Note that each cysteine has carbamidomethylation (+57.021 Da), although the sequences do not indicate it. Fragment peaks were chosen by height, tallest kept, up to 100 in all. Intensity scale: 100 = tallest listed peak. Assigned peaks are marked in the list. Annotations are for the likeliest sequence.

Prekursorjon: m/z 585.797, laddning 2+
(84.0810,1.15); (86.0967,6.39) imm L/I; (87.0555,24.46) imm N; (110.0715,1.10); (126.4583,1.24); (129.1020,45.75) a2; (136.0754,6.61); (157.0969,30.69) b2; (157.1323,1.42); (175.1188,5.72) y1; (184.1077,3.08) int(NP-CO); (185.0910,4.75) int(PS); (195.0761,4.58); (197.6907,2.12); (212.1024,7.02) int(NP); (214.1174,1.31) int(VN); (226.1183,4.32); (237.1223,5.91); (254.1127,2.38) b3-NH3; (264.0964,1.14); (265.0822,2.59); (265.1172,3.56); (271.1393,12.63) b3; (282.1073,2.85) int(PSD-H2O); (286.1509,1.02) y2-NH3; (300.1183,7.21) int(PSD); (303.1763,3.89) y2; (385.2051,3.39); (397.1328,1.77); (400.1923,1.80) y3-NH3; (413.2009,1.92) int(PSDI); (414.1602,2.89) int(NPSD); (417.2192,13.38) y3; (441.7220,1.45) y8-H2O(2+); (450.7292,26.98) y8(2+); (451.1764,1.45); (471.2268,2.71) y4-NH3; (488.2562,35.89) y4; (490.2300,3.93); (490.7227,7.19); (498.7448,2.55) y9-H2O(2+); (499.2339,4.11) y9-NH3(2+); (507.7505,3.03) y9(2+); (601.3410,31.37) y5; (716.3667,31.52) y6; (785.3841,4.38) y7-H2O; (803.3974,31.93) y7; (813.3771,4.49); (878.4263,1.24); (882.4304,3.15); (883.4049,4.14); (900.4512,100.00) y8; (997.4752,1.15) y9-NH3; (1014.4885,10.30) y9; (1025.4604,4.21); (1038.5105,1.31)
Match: GVNPSDIANQR [0.99]
Modified residues: none | Elemental formula: C47H79N17O18 | Monoisotopic mass: 1169.5789 Da | Intensity explained: 87% | Protein: DUF8004 domain-containing protein (SMACR_00602, A0A8S8ZHC0) | Neutral mass: 1169.579 Da | Residues the ladder does not order: G1-V2

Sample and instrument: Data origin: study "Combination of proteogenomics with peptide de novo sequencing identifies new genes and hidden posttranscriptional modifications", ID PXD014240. Biological source: Sordaria macrospora. Sample conditions: strain: R19027 (wild type); genotype: wild type; genome: PRJNA391581; material: mycelium; time: 7 days; medium: BMM liquid medium; method: trypsin digestion, pH 8. Cleaved with trypsin.